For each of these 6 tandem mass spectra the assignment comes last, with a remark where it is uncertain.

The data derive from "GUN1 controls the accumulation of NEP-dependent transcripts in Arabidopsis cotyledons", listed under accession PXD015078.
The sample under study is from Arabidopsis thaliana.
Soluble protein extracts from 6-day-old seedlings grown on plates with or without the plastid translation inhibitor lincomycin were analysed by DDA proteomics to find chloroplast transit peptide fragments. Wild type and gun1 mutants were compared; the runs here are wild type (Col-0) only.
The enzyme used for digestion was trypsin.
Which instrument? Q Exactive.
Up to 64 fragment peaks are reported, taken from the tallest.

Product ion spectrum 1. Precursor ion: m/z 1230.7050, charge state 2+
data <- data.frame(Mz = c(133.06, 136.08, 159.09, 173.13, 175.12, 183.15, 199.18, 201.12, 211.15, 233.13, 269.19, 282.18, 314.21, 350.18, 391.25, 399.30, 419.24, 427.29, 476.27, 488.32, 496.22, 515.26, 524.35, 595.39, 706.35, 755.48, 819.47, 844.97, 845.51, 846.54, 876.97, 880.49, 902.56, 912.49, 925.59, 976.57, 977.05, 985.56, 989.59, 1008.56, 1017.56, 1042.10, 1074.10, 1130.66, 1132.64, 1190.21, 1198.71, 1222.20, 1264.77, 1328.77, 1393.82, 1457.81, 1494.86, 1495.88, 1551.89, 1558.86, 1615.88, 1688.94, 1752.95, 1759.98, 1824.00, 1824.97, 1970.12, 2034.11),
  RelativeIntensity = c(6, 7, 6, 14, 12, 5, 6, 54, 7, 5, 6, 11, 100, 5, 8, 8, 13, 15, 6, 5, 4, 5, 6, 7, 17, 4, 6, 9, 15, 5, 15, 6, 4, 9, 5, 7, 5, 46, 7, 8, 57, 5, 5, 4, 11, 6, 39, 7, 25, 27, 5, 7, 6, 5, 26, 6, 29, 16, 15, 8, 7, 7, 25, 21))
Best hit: TVLIPIAHGTEPLEAVAM[+15.9949]ITVLR, near certain, 99%
Molecular formula: C111H190N28O32S; Protein match: Protein DJ-1 homolog A (DJ1A, Q9FPF0)
Interpreted peaks:
y1+	175.12
y4+	488.32
y7+	819.47
y9+	989.59
y12+	1328.77
y13+	1457.81
y14+	1558.86
y15+	1615.88
y16+	1752.95
y16++	876.97
y17+	1824.00
y17++	912.49
y19+	2034.11
y19++	1017.56
y20++	1074.10
y21++	1130.66
b2+	201.12
b3+	314.21
b4+	427.29
b5+	524.35
b9+	902.56
b11+	1132.64
y7-CH4SO+	755.48
y9-CH4SO+	925.59
y12-CH4SO+	1264.77
y13-CH4SO+	1393.82
y14-CH4SO+	1494.86
y15-CH4SO+	1551.89
y16-CH4SO+	1688.94
y16-CH4SO++	844.97
y17-CH4SO+	1759.98
y17-CH4SO++	880.49
y19-CH4SO+	1970.12
y19-CH4SO++	985.56
y19-H2O++	1008.56
y20-CH4SO++	1042.10
a2+	173.13
a4+	399.30
parent-CH4SO++	1198.71
parent-NH3++	1222.20
internal IP-CO	183.15
internal IP	211.15
internal PIA	282.18
internal PIAH	419.24
internal PIAHG	476.27

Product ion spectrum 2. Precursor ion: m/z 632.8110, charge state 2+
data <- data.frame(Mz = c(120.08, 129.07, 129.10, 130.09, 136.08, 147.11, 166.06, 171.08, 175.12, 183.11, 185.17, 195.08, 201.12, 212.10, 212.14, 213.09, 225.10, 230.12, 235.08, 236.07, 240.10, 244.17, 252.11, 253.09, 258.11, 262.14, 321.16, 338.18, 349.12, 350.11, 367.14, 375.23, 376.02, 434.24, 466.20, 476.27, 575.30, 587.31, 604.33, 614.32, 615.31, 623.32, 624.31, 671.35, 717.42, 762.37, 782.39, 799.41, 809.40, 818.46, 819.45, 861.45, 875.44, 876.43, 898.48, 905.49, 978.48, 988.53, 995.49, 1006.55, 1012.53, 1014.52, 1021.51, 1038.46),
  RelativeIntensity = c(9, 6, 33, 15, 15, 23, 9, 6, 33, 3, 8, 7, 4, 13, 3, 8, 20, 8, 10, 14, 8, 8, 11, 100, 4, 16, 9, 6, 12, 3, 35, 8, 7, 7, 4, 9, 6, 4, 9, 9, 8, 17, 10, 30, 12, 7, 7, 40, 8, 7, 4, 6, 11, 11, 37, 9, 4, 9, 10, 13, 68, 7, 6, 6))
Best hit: DHNVQGYIYR, near certain, 99%
Molecular formula: C56H81N17O17
Interpreted peaks:
y1+	175.12
y2+	338.18
y5+	671.35
y6+	799.41
y7+	898.48
y8+	1012.53
y9++	575.30
b2+	253.09
b3+	367.14
b4+	466.20
y2-NH3+	321.16
y3-NH3+	434.24
y6-NH3+	782.39
y8-NH3+	995.49
b2-H2O+	235.08
b3-NH3+	350.11
a2+	225.10
internal HN	252.11
imm Y	136.08

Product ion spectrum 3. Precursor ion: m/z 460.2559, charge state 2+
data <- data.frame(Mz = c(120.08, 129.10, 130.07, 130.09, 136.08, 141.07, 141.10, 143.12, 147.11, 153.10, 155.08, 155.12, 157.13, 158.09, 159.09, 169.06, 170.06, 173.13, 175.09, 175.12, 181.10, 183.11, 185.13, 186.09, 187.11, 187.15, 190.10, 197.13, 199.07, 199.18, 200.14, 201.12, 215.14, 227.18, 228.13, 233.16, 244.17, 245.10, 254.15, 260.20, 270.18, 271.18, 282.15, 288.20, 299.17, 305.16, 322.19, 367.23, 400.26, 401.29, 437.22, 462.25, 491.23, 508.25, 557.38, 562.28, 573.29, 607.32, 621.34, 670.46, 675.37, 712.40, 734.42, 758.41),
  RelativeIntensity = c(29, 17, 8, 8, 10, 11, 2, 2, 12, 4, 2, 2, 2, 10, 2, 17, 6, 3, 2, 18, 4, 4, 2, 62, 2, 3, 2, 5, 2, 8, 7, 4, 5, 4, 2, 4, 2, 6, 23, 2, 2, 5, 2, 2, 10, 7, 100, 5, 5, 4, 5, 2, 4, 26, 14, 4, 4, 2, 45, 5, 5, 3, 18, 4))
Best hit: ANILADFR, near certain, 99%
Molecular formula: C41H66N12O12
Interpreted peaks:
y1+	175.12
y2+	322.19
y3+	437.22
y4+	508.25
y5+	621.34
y6+	734.42
b2+	186.09
b3+	299.17
y2-NH3+	305.16
y4-NH3+	491.23
b2-NH3+	169.06
b3-NH3+	282.15
a2+	158.09
a3+	271.18
internal LA-CO	157.13
internal LA	185.13
internal IL-CO	199.18
internal NI-CO	200.14
internal IL	227.18
internal NI	228.13
imm F	120.08

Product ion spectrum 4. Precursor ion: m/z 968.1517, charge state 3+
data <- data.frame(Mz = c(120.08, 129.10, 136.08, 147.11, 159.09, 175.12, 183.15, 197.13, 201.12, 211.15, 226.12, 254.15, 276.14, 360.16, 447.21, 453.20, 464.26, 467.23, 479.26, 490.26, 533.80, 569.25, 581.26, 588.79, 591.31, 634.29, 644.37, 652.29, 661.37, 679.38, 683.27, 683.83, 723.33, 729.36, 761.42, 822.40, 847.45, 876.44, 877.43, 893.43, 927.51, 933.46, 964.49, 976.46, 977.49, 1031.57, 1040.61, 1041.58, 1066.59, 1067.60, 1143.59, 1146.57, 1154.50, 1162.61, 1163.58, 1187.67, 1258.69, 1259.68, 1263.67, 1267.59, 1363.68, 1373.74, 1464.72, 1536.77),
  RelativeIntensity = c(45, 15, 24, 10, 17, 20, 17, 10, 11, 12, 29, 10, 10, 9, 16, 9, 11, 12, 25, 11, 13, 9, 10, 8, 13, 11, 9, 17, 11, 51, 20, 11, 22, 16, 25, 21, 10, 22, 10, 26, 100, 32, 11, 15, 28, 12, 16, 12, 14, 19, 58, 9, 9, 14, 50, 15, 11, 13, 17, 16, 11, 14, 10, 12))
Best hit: HQTSDNPITC[+57.0215]IVYDAFLPWALDVAR, toss-up, 50%; HQTSDNPITC[+57.0215]IVYDAFIPWALDVAR, toss-up, 50%
The I/L forms fit the peaks equally well.
Interpreted peaks (top candidate):
y1+	175.12
y6+	644.37
y8+	927.51
y8++	464.26
y9+	1040.61
y10+	1187.67
y11+	1258.69
y12+	1373.74
y13+	1536.77
b6+	683.27
b8+	893.43
b8++	447.21
b10+	1154.50
b11+	1267.59
b11++	634.29
b12++	683.83
b9-H2O+	976.46
imm F	120.08
imm Y	136.08
imm W	159.09
y11+ isotope	1259.68

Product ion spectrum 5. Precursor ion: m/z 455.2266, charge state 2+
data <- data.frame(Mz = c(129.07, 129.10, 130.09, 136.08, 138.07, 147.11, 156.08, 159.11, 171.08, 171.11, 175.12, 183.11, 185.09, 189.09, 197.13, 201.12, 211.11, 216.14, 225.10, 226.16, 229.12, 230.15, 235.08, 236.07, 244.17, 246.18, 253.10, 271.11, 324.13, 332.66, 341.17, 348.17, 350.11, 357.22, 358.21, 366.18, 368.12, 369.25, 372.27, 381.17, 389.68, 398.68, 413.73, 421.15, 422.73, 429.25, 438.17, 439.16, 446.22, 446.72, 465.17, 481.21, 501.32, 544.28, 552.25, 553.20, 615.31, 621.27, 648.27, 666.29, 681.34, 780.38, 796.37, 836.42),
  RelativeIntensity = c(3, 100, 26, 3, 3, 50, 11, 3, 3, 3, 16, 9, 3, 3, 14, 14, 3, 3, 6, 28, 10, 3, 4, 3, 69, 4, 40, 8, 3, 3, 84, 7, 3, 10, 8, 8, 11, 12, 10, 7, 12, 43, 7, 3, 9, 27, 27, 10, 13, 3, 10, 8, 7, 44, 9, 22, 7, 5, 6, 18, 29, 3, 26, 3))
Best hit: IDHDANPK, near certain, 99%
Molecular formula: C38H60N12O14
Interpreted peaks:
y1+	147.11
y2+	244.17
y3+	358.21
y4+	429.25
y5+	544.28
y6+	681.34
y6++	341.17
y7+	796.37
y7++	398.68
b2+	229.12
b3+	366.18
b4+	481.21
b5+	552.25
b6+	666.29
y1-H2O+	129.10
y1-NH3+	130.09
y2-H2O+	226.16
y6-NH3++	332.66
y7-H2O++	389.68
b2-H2O+	211.11
b3-H2O+	348.17
b6-H2O+	648.27
a2+	201.12
parent-H2O++	446.22
parent-NH3++	446.72
internal DH-CO	225.10
internal DH	253.10
internal HDA	324.13
internal DHD	368.12
internal HDAN	438.17
internal DHDA	439.16

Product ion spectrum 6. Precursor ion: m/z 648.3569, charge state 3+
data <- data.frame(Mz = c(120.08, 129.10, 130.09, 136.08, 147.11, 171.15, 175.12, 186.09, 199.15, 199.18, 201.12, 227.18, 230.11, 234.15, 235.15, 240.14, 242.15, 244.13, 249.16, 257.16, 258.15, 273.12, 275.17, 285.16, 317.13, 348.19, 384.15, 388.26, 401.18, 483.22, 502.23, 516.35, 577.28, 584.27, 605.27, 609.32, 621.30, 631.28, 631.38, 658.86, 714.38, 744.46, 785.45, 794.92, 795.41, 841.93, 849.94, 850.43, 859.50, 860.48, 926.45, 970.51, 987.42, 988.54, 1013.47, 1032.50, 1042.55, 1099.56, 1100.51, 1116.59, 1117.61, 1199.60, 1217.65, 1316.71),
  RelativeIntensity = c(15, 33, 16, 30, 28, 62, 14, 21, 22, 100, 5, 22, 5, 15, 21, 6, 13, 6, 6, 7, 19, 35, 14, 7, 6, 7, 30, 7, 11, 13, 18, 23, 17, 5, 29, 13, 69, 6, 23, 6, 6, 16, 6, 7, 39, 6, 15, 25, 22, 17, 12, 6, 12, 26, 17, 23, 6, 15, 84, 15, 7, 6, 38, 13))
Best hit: LLQSGQVTQEDIDKIQK, near certain, 99%
Molecular formula: C83H143N23O30
Interpreted peaks:
y1+	147.11
y2+	275.17
y3+	388.26
y4+	516.35
y5+	631.38
y6+	744.46
y7+	859.50
y8+	988.54
y9+	1116.59
y10+	1217.65
y10++	609.32
y11+	1316.71
y11++	658.86
y14++	794.92
b2+	227.18
b11+	1199.60
y1-H2O+	129.10
y1-NH3+	130.09
y2-H2O+	257.16
y2-NH3+	258.15
y9-NH3+	1099.56
y12-NH3++	714.38
y15-H2O++	849.94
y15-NH3++	850.43
a2+	199.18
internal QSG	273.12
internal GQV	285.16
internal QSGQ	401.18